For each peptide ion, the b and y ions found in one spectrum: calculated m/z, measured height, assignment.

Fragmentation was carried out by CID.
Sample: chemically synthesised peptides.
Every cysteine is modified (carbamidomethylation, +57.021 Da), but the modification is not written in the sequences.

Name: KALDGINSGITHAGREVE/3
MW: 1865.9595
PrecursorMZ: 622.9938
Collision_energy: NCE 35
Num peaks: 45
200.139 16 b2
243.140 4 b5 2+
247.129 11 y2
266.640 2 y4 2+
295.151 68 y5 2+
313.223 38 b3
376.171 21 y3
399.199 212 y7 2+
400.219 22 b8 2+
428.250 169 b4
449.723 168 y8 2+
485.272 27 b5
506.265 12 y9 2+
532.273 42 y4
578.291 59 y11 2+
589.294 320 y5
598.356 52 b6
604.325 134 b12 2+
635.313 77 y12 2+
639.844 133 b13 2+
660.331 424 y6
668.354 24 b14 2+
691.855 34 y13 2+
712.399 60 b7
720.365 708 y14 2+
746.405 58 b15 2+
777.879 374 y15 2+
797.390 313 y7
799.431 38 b8
810.926 99 b16 2+
834.421 607 y16 2+
856.452 105 b9
860.460 270 b17 2+
869.940 999 y17 2+
898.438 208 y8
969.536 129 b10
1011.522 25 y9
1068.543 29 y10
1070.584 84 b11
1155.575 17 y11
1207.643 2 b12
1269.618 23 y12
1382.702 1 y13
1439.724 2 y14
1554.751 1 y15

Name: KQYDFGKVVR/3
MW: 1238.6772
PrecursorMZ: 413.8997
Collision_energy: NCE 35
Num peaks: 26
129.084 81 b2 2+
175.119 29 y1
187.132 6 y3 2+
251.179 32 y4 2+
257.161 6 b2
268.129 1 b4 2+
274.187 46 y2
279.690 40 y5 2+
341.663 1 b5 2+
353.224 999 y6 2+
370.174 2 b6 2+
373.256 137 y3
420.224 4 b3
434.222 1 b7 2+
483.756 9 b8 2+
492.269 195 y8 2+
501.351 30 y4
533.290 2 b9 2+
535.251 245 b4
556.298 240 y9 2+
558.372 29 y5
682.320 10 b5
705.441 13 y6
739.341 11 b6
820.468 8 y7
867.436 3 b7

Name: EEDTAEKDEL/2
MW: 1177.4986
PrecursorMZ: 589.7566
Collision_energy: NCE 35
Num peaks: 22
259.092 103 b2
261.145 67 y2
317.158 9 y5 2+
374.119 74 b3
376.171 62 y3
402.175 13 b7 2+
403.201 41 y7 2+
460.714 114 y8 2+
475.167 102 b4
504.266 999 y4
524.209 584 b9 2+
525.235 270 y9 2+
546.204 515 b5
633.309 943 y5
675.247 165 b6
704.346 735 y6
803.342 54 b7
805.394 250 y7
918.369 209 b8
920.421 394 y8
1047.411 286 b9
1049.463 22 y9

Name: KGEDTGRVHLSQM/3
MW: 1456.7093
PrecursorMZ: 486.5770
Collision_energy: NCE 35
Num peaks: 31
150.058 48 y1
186.124 3 b2
266.124 4 b5 2+
278.117 40 y2
308.150 2 y5 2+
315.166 7 b3
357.684 1 y6 2+
365.149 63 y3
372.685 25 b7 2+
422.220 48 b8 2+
430.193 101 b4
464.245 9 y8 2+
478.233 67 y4
490.749 51 b9 2+
514.769 194 y9 2+
531.241 6 b5
547.291 410 b10 2+
572.282 32 y10 2+
588.262 22 b6
590.807 227 b11 2+
615.292 18 y5
636.804 56 y11 2+
654.836 999 b12 2+
665.314 280 y12 2+
714.360 5 y6
744.363 5 b7
843.432 6 b8
927.483 1 y8
980.491 1 b9
1093.575 1 b10
1180.607 1 b11

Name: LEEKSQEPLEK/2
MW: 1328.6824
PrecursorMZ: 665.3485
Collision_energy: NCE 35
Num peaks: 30
243.134 147 b2
276.155 60 y2
294.155 6 b5 2+
308.171 2 y5 2+
358.185 13 b6 2+
372.177 101 b3
372.200 101 y6 2+
389.239 25 y3
415.716 1 y7 2+
422.706 4 b7 2+
471.232 30 b8 2+
479.764 133 y8 2+
486.292 713 y4
500.271 57 b4
527.774 19 b9 2+
544.285 688 y9 2+
587.304 77 b5
592.296 22 b10 2+
608.806 118 y10 2+
615.335 131 y5
715.362 59 b6
743.393 134 y6
830.425 999 y7
844.405 381 b7
941.457 53 b8
958.520 218 y8
1054.542 98 b9
1087.563 201 y9
1183.584 165 b10
1216.606 10 y10

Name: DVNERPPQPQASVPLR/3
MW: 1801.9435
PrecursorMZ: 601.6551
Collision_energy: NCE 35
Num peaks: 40
175.119 1 y1
193.132 1 y3 2+
215.103 61 b2
286.182 1 y5 2+
288.203 1 y2
307.648 1 b5 2+
321.700 1 y6 2+
329.146 16 b3
356.175 2 b6 2+
385.256 58 y3
404.701 7 b7 2+
434.256 581 y8 2+
458.188 37 b4
468.730 149 b8 2+
484.324 20 y4
498.285 3 y9 2+
517.257 12 b9 2+
546.812 15 y10 2+
571.356 88 y5
581.286 81 b10 2+
595.338 171 y11 2+
614.289 92 b5
616.805 91 b11 2+
642.393 117 y6
673.389 238 y12 2+
709.855 27 b13 2+
711.342 6 b6
737.910 141 y13 2+
758.381 1 b14 2+
770.452 12 y7
794.931 999 y14 2+
808.395 1 b7
814.923 3 b15 2+
844.466 2 y15 2+
867.505 215 y8
936.453 280 b8
995.563 1 y9
1033.506 1 b9
1092.616 1 y10
1189.669 1 y11

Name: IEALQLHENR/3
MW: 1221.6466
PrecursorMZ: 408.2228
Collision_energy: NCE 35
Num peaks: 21
175.119 4 y1
243.134 569 b2
278.135 23 y4 2+
289.162 51 y2
314.171 58 b3
334.677 23 y5 2+
398.707 77 y6 2+
403.232 1 b7 2+
418.204 40 y3
427.255 8 b4
455.249 282 y7 2+
467.753 9 b8 2+
524.775 1 b9 2+
555.263 999 y4
555.289 999 y9 2+
555.314 999 b5
668.347 52 y5
668.398 52 b6
796.406 19 y6
805.457 1 b7
909.490 1 y7

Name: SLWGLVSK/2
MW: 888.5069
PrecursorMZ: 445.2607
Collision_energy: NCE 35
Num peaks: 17
147.113 8 y1
201.123 400 b2
223.652 1 y4 2+
234.145 36 y2
252.163 1 y5 2+
333.213 35 y3
345.203 235 y6 2+
387.203 93 b3
401.745 18 y7 2+
444.224 1 b4
446.297 1 y4
503.319 292 y5
557.308 27 b5
656.377 33 b6
689.398 999 y6
743.409 23 b7
802.482 2 y7

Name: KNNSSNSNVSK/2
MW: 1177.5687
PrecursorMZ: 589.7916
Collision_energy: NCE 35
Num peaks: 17
234.145 513 y2
243.145 53 b2
267.648 53 y5 2+
368.185 67 y7 2+
444.220 290 b4
447.256 185 y4
473.223 82 b9 2+
516.739 250 b10 2+
531.252 206 b5
534.288 180 y5
735.363 380 y7
822.395 522 y8
846.370 272 b8
936.438 520 y9
945.438 253 b9
1032.470 216 b10
1050.481 999 y10

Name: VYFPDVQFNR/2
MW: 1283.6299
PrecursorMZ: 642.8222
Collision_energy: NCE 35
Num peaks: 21
263.139 246 b2
289.162 10 y2
332.182 1 y5 2+
389.696 1 y6 2+
410.207 195 b3
436.230 33 y3
438.222 97 y7 2+
507.260 5 b4
511.756 999 y8 2+
564.289 59 y4
593.288 39 y9 2+
622.287 12 b5
663.357 23 y5
721.356 40 b6
778.384 25 y6
849.414 20 b7
875.437 877 y7
996.483 9 b8
1022.505 320 y8
1110.526 6 b9
1185.569 3 y9

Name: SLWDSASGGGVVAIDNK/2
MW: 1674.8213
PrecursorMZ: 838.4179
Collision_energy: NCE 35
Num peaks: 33
261.156 115 y2
376.183 514 y3
387.203 65 b3
408.235 17 y8 2+
465.256 11 y10 2+
489.267 384 y4
502.230 91 b4
560.304 843 y5
589.262 101 b5
645.320 77 y14 2+
659.372 547 y6
660.299 350 b6
738.360 999 y15 2+
747.331 241 b7
758.441 138 y7
794.902 117 y16 2+
804.352 454 b8
815.462 279 y8
861.374 117 b9
872.484 308 y9
918.395 121 b10
929.505 387 y10
1016.537 661 y11
1017.464 340 b11
1087.574 311 y12
1116.532 407 b12
1174.606 116 y13
1187.569 311 b13
1289.633 198 y14
1300.653 544 b14
1415.680 158 b15
1475.713 15 y15
1529.723 128 b16